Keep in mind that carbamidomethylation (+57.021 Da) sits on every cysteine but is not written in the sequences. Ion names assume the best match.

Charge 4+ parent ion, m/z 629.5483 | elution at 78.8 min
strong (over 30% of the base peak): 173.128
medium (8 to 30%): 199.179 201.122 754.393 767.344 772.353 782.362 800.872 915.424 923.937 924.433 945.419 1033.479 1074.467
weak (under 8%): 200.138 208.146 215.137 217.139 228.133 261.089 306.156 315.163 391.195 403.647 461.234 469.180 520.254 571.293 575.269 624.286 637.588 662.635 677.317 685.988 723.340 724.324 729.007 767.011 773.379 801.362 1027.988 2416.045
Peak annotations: [(461.23, "y_4"), (624.29, "y_5"), (782.36, "y_7"), (945.42, "y_8"), (1074.47, "y_9"), (800.87, "y_13++"), (923.94, "y_15++"), (772.35, "y_19+++"), (201.12, "b_2"), (915.42, "b_8"), (200.14, "y_2-H2O"), (315.16, "y_3-NH3"), (723.34, "y_12-H2O++"), (173.13, "a_2"), (261.09, "ME internal"), (469.18, "MEAH internal"), (924.43, "y_15++ 13C")]
Proposed peptide: SIMEAHFVHFNKEYGTYENAK, probability 0.90
Molecular formula: C114H163N29O34S
Explained intensity: 61%
Bond coverage: 8 of 20
Precursor neutral mass: 2514.164 Da
Order not fixed by the main ion series: S1-I2, M3-H6, F7-V8, H9-K12, G15-T16, E18-K21

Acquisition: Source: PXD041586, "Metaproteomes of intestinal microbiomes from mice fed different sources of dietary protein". Enzymatic digestion was performed using trypsin. Instrument: Q Exactive HF, HCD.